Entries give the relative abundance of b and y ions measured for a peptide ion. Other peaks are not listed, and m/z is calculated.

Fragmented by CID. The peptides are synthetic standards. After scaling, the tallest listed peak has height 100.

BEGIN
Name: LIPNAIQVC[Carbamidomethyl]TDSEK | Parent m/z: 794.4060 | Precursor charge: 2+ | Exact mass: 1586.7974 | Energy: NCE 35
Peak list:
622.392;1 b6
681.322;100 y12^2
739.293;3 y6
838.361;2 y7
849.519;1 b8
966.420;4 y8
1079.504;2 y9
1361.637;5 y12
END

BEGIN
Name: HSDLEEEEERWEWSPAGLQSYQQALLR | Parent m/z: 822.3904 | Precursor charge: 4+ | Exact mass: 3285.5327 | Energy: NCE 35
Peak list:
288.203;10 y2
291.630;1 b5^2
401.287;11 y3
446.256;4 y7^2
472.324;13 y4
489.772;3 y8^2
549.715;6 b9^2
553.801;16 y9^2
582.252;3 b5
600.383;19 y5
610.343;4 y10^2
627.765;9 b10^2
638.854;3 y11^2
670.954;5 b16^3
674.373;2 y12^2
689.961;9 b17^3
711.294;7 b6
720.805;8 b11^2
722.899;13 y13^2
727.656;10 b18^3
728.441;39 y6
730.380;5 y18^3
766.415;7 y14^2
770.342;7 b19^3
773.394;2 y19^3
785.326;32 b12^2
799.352;43 b20^3
840.337;2 b7
853.707;2 b21^3
859.455;4 y15^2
878.366;63 b13^2
891.505;26 y7
896.393;6 b22^3
902.437;4 y22^3
921.882;71 b14^2
923.976;11 y16^2
939.079;17 b23^3
945.451;3 y23^3
962.758;100 b24^3
969.380;5 b8
970.408;4 b15^2
978.537;39 y8
983.146;3 y24^3
1000.453;27 b25^3
1005.927;28 b16^2
1017.016;5 y17^2
1021.488;2 y25^3
1034.438;62 b17^2
1038.148;86 b26^3
1050.499;2 y26^3
1090.980;45 b18^2
1095.066;1 y18^2
1098.422;7 b9
1106.595;15 y9
1155.009;22 b19^2
1159.587;1 y19^2
1198.525;8 b20^2
1276.701;1 y11
1280.057;2 b21^2
1344.086;3 b22^2
1408.115;4 b23^2
1443.634;6 b24^2
1444.791;2 y13
1500.176;5 b25^2
END

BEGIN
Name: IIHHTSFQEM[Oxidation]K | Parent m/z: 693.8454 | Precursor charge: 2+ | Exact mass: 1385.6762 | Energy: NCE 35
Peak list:
294.148;8 y2
364.234;27 b3
423.191;3 y3
501.293;9 b4
512.232;8 y8^2
547.275;2 b9^2
551.249;3 y4
580.761;100 y9^2
602.341;9 b5
620.793;5 b10^2
637.303;8 y10^2
785.350;17 y6
836.441;3 b7
886.398;33 y7
964.500;8 b8
1023.456;36 y8
1093.542;15 b9
1160.515;5 y9
1240.578;3 b10
END

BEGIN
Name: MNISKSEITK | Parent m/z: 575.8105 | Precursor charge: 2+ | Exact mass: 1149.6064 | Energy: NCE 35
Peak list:
246.091;43 b2
248.160;11 y2
331.171;3 b6^2
353.211;1 y6^2
359.175;11 b3
361.245;11 y3
396.727;2 y7^2
446.207;7 b4
453.269;27 y8^2
490.287;6 y4
502.758;4 b9^2
510.290;29 y9^2
661.334;3 b6
705.414;23 y6
790.376;8 b7
792.446;100 y7
903.460;13 b8
905.530;43 y8
1004.508;12 b9
1019.573;10 y9
END

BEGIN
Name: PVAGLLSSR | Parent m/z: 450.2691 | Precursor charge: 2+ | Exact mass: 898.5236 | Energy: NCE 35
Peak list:
175.119;2 y1
197.128;22 b2
262.151;3 y2
268.166;9 b3
325.187;3 b4
349.183;12 y3
401.743;2 y8^2
438.271;14 b5
462.267;20 y4
551.355;6 b6
575.351;7 y5
632.373;22 y6
638.387;2 b7
703.410;100 y7
802.478;7 y8
END

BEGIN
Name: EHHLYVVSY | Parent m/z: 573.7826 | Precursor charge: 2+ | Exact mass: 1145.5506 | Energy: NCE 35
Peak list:
182.081;17 y1
267.109;2 b2
269.113;84 y2
368.182;17 y3
390.195;3 b6^2
404.168;2 b3
439.730;21 b7^2
440.732;5 y7^2
467.250;8 y4
483.246;100 b8^2
517.252;7 b4
630.313;4 y5
680.315;15 b5
779.383;37 b6
878.452;89 b7
880.456;3 y7
965.484;11 b8
END